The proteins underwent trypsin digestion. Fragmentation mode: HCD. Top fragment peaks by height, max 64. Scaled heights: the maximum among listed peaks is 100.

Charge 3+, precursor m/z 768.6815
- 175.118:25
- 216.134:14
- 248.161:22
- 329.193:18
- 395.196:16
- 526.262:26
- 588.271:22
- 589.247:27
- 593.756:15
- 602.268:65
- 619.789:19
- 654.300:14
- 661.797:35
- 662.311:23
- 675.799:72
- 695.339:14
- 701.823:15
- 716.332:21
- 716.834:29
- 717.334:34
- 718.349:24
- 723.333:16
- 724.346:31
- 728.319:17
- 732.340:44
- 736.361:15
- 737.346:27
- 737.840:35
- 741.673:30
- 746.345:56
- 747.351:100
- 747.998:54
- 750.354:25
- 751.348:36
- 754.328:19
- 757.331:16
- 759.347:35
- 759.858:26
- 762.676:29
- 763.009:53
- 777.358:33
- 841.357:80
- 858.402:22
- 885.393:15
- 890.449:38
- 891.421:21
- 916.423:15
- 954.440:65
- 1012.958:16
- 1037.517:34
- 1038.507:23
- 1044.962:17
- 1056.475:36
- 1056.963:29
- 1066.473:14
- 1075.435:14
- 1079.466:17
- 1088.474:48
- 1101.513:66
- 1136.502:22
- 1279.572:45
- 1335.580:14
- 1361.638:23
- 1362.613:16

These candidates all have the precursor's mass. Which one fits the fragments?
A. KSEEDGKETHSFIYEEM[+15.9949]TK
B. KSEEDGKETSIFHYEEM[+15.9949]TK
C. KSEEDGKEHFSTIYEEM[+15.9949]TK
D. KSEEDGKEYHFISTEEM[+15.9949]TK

D. Matched fragment ions of the b and y series: 8 for A, 8 for B, 8 for C and 17 for D.

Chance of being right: 0.99
What each peak is:
ion	m/z
b2	216.134
y2	248.161
y3	395.196
b5	589.247
b10-NH3 2+	593.756
b10 2+	602.268
y10 2+	619.789
b11 2+	675.799
b12-H2O 2+	723.333
b12 2+	732.340
parent-CH4SO 3+	747.351
y6	754.328
b7-NH3	757.331
parent-H2O 3+	762.676
parent-NH3 3+	763.009
y7-CH4SO	777.358
y7	841.357
y14 2+	858.402
b8-H2O	885.393
y8-CH4SO	890.449
y8	954.440
y17-CH4SO 2+	1012.958
y9-CH4SO	1037.517
y17 2+	1044.962
y18-CH4SO 2+	1056.475
b9	1066.473
b18 2+	1079.466
y18 2+	1088.474
y9	1101.513